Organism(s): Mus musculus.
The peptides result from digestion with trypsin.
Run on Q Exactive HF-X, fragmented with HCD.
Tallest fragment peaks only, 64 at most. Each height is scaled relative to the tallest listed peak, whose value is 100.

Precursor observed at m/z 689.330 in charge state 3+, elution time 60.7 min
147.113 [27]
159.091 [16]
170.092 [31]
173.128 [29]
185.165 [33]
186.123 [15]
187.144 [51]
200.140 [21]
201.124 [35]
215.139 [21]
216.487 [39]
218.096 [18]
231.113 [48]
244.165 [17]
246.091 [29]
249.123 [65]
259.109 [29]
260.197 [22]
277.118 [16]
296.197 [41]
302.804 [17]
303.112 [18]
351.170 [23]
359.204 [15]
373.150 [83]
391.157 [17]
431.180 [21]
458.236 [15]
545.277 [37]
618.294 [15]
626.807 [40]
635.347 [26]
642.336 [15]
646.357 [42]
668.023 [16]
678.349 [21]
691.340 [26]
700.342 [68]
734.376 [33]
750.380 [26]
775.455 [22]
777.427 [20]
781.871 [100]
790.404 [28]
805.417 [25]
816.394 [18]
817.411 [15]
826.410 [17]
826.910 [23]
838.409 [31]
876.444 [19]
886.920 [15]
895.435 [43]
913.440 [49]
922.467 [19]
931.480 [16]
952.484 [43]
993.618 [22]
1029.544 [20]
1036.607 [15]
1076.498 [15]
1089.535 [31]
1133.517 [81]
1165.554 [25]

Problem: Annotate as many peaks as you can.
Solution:
y(1)+ 147.113
y(7)+ 805.417
y(8)+ 952.484
y(9)+ 1089.535
y(9)++ 545.277
y(10)++ 626.807
y(11)++ 700.342
y(12)++ 781.871
y(13)++ 838.409
y(14)++ 895.435
b(2)+ 277.118
b(3)+ 391.157
y(10)-NH3++ 618.294
y(11)-H2O++ 691.340
y(14)-NH3++ 886.920
b(2)-H2O+ 259.109
b(3)-H2O+ 373.150
a(2)+ 249.123

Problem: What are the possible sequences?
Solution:
1. EFNLYFYHFSRAEQSK (prob. 99%)
Probably mixed in: NMGYYDYISPR (2+), giving b(2)+ 246.091, b(3)+ 303.112, y(3)+ 359.204, y(5)+ 635.347, y(6)+ 750.380, y(7)+ 913.440, y(8)+ 1076.498